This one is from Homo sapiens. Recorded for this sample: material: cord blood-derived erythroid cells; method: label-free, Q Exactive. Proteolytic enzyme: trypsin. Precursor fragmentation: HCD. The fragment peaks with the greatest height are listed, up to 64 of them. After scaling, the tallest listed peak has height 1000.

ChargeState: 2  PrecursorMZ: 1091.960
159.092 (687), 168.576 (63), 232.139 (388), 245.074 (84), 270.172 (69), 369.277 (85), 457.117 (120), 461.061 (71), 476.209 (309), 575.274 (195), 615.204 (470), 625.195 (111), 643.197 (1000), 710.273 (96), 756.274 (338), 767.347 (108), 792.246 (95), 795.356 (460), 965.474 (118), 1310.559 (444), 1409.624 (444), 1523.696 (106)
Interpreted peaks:
* 232.139 = y2 +GR
* 476.209 = y4 +ED
* 575.274 = y5 +V
* 795.356 = y7 +GY
* 965.474 = y9 +GI
* 1310.559 = y12 +DDD
* 1409.624 = y13 +V
* 457.117 = b4-NH3
* 643.197 = b5-NH3
* 756.274 = b6-NH3
* 245.074 = int. ED
* 159.092 = W immonium
Proposed peptide: QDDDWIVDDDGIGYVEDGR picked at isotope +1 (prob. 50%); alternatively Q(deam)DDDWIVDDDGIGYVEDGR (prob. 40%)
The extra dalton could be deamidation or an isotope peak.
From protein: DNA polymerase alpha catalytic subunit (POLA1, P09884)
Residues: 74-92
Species: Homo sapiens
Neutral mass: 2181.905 Da (M+1 peak)